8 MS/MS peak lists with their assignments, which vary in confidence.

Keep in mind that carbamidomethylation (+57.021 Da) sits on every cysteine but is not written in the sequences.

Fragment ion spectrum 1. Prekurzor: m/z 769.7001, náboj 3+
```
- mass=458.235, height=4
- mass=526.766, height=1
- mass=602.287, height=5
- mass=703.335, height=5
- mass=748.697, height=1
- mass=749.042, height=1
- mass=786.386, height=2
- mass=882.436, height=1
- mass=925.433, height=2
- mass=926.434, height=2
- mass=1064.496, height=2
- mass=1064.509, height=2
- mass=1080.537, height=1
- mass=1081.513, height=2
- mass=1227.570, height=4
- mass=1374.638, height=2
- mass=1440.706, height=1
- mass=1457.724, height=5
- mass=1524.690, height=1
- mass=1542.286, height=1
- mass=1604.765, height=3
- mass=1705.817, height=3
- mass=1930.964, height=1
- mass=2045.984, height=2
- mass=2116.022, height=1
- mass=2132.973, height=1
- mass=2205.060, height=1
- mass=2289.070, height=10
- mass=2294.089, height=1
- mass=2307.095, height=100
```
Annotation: y4 (458.235); y6 (602.287); y7 (703.335); b6 (786.386); b14++ (925.433); y9 (1064.509); b8 (1080.537); y10 (1227.570); y11 (1374.638); b10-NH3 (1440.706); b10 (1457.724); b11 (1604.765); b12 (1705.817); b17 (2132.973); p (2307.095)
Possible sequences:
  KQQCLQFFYK[+86.0368]M[+15.9949]TGSPADR [0.90]
Mods: hydroxyisobutyrylation on K10 and oxidation on M11
Calculated mass: 2306.0824 Da
Matched intensity: 83%
Source protein: Meprin A subunit alpha (Mep1a, P28825)
Order not fixed by the main ion series: K1-Q6, G13-S14, P15-D17

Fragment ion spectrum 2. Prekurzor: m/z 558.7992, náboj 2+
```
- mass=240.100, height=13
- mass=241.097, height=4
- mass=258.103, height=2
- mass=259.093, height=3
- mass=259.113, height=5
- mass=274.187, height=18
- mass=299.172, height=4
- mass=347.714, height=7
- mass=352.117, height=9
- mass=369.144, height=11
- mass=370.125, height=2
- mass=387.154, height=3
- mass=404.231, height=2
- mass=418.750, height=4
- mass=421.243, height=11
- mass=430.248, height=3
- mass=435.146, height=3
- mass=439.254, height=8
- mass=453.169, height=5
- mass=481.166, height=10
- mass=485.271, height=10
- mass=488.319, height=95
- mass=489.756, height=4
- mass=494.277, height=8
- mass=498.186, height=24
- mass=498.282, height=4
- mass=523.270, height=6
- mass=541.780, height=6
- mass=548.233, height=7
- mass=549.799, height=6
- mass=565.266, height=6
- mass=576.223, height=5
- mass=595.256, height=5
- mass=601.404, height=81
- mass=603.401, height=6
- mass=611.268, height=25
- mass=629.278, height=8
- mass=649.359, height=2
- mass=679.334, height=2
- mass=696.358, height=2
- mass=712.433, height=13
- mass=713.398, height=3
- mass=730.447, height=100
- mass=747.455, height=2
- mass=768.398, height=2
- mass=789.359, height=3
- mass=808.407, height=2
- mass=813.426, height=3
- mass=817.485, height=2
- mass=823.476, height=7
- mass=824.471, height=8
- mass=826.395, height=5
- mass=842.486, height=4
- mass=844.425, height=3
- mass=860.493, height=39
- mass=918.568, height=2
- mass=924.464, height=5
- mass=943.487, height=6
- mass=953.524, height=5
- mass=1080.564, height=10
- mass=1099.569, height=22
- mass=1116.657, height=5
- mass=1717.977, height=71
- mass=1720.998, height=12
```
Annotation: b2-H2O (240.100); int EE (259.093); y2 (274.187); b3-H2O (369.144); b3-NH3 (370.125); b3 (387.154); y6-H2O++ (421.243); y6++ (430.248); y7-H2O++ (485.271); y3 (488.319); y7++ (494.277); b4-H2O (498.186); y4 (601.404); b5-H2O (611.268); b5 (629.278); y5-H2O (712.433); y5 (730.447); b7-H2O (924.464)
Possible sequences:
  EQEELK[+86.0368]VR [0.90]
Mods: hydroxyisobutyrylation on K6
Calculated mass: 1115.5823 Da
Matched intensity: 56%
Source protein: Complement C3 (C3, P01027)
Order not fixed by the main ion series: V7-R8

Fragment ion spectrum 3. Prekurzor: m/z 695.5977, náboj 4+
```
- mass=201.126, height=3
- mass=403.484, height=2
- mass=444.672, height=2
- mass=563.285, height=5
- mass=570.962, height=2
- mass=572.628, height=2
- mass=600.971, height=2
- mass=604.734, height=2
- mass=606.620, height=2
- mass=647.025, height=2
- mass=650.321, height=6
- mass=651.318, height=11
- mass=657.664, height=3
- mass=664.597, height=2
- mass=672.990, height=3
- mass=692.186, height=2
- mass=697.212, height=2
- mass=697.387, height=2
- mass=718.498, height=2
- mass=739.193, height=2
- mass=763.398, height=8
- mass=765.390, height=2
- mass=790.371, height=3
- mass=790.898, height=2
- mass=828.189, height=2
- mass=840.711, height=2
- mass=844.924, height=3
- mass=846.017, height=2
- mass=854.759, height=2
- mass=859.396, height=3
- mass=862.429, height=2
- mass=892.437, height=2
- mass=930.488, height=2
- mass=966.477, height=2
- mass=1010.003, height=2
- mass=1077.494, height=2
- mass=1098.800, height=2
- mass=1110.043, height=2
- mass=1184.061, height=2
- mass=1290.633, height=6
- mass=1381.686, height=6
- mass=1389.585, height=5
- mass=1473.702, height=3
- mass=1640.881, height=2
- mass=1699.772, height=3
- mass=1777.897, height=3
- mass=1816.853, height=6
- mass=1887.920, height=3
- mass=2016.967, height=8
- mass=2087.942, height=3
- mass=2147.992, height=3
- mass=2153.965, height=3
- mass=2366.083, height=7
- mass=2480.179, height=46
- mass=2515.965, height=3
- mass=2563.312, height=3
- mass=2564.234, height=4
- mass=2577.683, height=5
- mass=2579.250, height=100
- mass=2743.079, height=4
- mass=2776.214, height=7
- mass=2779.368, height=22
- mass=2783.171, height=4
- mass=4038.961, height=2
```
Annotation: b2 (201.126); y5 (563.285); b14+++ (600.971); y6 (650.321); b16+++ (672.990); y7 (763.398); y8 (892.437); y19++ (1184.061); b13 (1640.881); b15 (1887.920); b16 (2016.967); y20 (2480.179); y21 (2579.250); p (2779.368)
Possible sequences:
  SLVLK[+86.0368]FHTVRDEECSELSMVADK [0.35]

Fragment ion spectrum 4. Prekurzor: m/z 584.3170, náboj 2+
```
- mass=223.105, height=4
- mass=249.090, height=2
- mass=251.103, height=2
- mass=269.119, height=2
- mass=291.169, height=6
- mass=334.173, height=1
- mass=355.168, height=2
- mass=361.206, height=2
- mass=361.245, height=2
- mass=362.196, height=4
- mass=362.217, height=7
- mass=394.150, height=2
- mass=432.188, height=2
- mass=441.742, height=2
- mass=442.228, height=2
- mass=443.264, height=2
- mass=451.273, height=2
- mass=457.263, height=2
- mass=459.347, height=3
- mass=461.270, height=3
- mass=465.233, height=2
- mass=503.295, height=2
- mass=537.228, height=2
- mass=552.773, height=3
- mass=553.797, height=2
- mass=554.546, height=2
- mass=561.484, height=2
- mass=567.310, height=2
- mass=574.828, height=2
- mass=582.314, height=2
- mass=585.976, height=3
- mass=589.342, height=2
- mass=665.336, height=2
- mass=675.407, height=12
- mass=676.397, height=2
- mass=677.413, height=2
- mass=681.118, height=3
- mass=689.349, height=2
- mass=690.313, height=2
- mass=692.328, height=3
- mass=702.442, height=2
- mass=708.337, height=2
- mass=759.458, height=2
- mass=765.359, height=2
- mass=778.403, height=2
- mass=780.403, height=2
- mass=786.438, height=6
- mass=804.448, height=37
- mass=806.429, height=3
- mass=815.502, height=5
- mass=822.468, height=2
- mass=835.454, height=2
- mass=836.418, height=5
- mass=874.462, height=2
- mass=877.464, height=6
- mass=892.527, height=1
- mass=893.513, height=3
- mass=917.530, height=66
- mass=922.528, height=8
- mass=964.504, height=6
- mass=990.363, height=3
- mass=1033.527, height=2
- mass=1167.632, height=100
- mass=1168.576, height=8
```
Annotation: a2 (223.105); b2 (251.103); y3 (291.169); y5-H2O (443.264); int LEK[+86.0368] (457.263); y5 (461.270); y6 (675.407); b5-H2O (689.349); y7-H2O (786.438); y7 (804.448); b6 (806.429); b7 (877.464); y8 (917.530); b8 (964.504); p (1167.632)
Possible sequences:
  SYLEK[+86.0368]VASGK [0.90]
Mods: hydroxyisobutyrylation on K5
Calculated mass: 1166.6183 Da
Matched intensity: 67%
Source protein: 26S proteasome non-ATPase regulatory subunit 7 (Psmd7, P26516)
Order not fixed by the main ion series: S1-Y2, G9-K10

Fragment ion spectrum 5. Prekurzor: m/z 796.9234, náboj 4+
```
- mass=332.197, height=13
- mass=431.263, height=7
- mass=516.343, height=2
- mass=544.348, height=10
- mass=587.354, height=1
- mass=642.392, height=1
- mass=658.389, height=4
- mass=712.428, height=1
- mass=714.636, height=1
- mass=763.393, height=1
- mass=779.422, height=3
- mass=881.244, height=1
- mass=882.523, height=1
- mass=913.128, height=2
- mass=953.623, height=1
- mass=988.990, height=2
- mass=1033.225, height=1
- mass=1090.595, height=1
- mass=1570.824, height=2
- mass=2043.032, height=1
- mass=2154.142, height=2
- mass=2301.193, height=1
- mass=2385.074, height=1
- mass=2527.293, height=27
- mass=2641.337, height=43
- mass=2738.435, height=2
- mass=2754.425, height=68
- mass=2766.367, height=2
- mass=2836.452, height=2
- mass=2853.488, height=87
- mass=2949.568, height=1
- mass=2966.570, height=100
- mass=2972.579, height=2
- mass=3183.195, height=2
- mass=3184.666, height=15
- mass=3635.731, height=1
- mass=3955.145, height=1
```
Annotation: b3 (332.197); b4 (431.263); b5 (544.348); b6 (658.389); y8 (1090.595); y17 (2154.142); y18 (2301.193); y20 (2527.293); y21 (2641.337); y22 (2754.425); y23-NH3 (2836.452); y23 (2853.488); y24-NH3 (2949.568); y24 (2966.570); p (3184.666)
Possible sequences:
  AFIVLNPEFLSHDQEQLIK[+72.0211]ELQHHVK [0.35]

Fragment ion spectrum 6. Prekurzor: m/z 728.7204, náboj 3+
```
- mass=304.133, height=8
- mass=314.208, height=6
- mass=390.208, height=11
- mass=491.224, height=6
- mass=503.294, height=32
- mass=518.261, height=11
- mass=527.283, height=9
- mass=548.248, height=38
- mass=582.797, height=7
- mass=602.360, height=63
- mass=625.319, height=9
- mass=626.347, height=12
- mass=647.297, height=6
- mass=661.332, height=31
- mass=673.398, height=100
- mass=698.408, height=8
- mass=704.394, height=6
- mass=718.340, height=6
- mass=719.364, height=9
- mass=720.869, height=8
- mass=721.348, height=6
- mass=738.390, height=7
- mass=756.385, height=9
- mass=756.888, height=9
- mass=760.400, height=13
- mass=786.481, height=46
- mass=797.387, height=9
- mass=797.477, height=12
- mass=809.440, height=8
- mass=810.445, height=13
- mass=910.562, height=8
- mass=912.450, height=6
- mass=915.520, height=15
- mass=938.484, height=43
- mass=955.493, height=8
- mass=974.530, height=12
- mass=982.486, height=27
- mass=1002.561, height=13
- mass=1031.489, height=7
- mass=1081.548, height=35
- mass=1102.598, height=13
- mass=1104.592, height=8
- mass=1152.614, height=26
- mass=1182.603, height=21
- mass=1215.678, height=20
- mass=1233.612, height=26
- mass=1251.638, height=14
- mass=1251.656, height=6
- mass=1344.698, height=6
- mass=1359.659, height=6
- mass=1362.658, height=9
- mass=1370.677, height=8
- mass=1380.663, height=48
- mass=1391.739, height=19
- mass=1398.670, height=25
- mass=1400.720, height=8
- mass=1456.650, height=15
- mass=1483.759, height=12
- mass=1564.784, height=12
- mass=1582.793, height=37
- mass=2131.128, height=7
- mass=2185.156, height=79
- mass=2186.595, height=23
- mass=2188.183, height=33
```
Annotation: y3 (390.208); y4 (503.294); b10-H2O++ (582.797); y5 (602.360); y6 (673.398); b13++ (756.385); b13++ 13C (756.888); y7 (786.481); y8 (915.520); b8 (982.486); y9 (1002.561); b9 (1081.548); b10 (1182.603); a12 (1370.677); b12-H2O (1380.663); b12 (1398.670); b14-H2O (1564.784); b14 (1582.793)
Possible sequences:
  SLETEHK[+86.0368]AVTSEIAVLQSR [0.90]
Mods: hydroxyisobutyrylation on K7
Calculated mass: 2183.1434 Da
Matched intensity: 44%
Source protein: Dolichyl-diphosphooligosaccharide--protein glycosyltransferase subunit 1 (Rpn1, Q91YQ5)
Order not fixed by the main ion series: S1-A8, Q17-R19

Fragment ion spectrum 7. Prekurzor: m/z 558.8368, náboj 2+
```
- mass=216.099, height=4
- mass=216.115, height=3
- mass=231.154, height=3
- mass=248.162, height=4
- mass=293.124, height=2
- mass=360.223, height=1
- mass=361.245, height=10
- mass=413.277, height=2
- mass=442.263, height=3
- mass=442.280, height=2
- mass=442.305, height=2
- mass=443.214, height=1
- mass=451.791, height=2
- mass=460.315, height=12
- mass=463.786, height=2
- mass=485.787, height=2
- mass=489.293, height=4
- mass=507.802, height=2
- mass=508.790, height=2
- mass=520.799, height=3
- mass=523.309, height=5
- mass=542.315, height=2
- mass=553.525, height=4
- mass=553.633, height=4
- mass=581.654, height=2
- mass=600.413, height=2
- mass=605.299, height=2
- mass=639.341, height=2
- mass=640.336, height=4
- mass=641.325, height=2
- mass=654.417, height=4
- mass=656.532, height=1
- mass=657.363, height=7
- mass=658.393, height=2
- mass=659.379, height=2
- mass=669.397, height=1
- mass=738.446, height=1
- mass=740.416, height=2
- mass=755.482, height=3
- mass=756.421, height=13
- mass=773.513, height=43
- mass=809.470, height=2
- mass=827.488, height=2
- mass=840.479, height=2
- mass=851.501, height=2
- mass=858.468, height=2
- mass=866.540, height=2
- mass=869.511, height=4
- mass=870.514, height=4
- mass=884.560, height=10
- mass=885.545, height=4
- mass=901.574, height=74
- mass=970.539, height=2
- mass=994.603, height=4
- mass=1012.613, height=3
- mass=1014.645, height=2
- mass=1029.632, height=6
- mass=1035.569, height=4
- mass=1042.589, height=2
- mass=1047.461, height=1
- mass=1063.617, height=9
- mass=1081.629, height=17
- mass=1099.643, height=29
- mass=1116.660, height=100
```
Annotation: b2 (216.099); y2 (248.162); y3 (361.245); int K[+86.0368]VV (413.277); int QK[+86.0368]V (442.263); y7-H2O++ (442.280); y4-H2O (442.305); y4 (460.315); b8++ (485.787); b5-H2O (639.341); b5-NH3 (640.336); b5 (657.363); b6 (756.421); y6 (773.513); b7-H2O (851.501); b7 (869.511); b7 13C (870.514); y7-NH3 (884.560); y7 (901.574); y8-NH3 (1012.613); y8 (1029.632); p (1116.660)
Possible sequences:
  SQQK[+86.0368]VVITK [0.65]

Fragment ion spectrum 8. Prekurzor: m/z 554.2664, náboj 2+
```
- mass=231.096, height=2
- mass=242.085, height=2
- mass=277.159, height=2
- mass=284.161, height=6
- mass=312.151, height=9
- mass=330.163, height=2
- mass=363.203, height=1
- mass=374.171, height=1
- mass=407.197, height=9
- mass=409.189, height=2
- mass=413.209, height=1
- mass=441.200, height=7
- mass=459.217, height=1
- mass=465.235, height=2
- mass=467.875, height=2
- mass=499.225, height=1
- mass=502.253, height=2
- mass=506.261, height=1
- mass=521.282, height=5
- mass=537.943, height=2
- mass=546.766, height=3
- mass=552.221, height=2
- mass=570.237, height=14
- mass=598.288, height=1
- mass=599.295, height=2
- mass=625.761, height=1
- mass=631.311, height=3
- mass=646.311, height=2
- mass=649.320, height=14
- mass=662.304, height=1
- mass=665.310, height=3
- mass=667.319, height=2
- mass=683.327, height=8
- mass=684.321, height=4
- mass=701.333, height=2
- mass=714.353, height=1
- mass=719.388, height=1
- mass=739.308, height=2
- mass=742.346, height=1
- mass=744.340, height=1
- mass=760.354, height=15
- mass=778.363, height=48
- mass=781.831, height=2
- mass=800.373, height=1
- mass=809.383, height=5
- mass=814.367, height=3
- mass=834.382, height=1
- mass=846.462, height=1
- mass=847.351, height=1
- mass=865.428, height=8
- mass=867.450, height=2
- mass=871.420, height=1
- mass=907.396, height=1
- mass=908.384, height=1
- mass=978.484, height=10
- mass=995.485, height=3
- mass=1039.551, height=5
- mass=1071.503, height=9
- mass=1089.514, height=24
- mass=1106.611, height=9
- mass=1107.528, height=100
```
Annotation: b2-H2O (312.151); b2 (330.163); int ELM (374.171); y3 (407.197); b3-H2O (441.200); b3 (459.217); b4-H2O (570.237); y5-H2O (631.311); y5 (649.320); b5-H2O (683.327); b5-NH3 (684.321); b5 (701.333); y6-H2O (760.354); y6 (778.363); b6-H2O (814.367); y7 (978.484)
Possible sequences:
  EK[+72.0211]EELMEK [0.75]

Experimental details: The analysed material came from Mus musculus. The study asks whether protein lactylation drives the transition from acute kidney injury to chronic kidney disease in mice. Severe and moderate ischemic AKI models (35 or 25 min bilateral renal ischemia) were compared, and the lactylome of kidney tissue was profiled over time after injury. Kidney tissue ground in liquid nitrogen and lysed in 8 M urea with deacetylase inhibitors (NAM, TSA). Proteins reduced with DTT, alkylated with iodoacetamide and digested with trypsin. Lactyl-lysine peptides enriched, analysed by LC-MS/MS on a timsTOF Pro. Digestion: trypsin. These spectra were measured on timsTOF Pro. These are deconvoluted peaks, so an ion of higher charge, the precursor included, can appear at its 1+ m/z.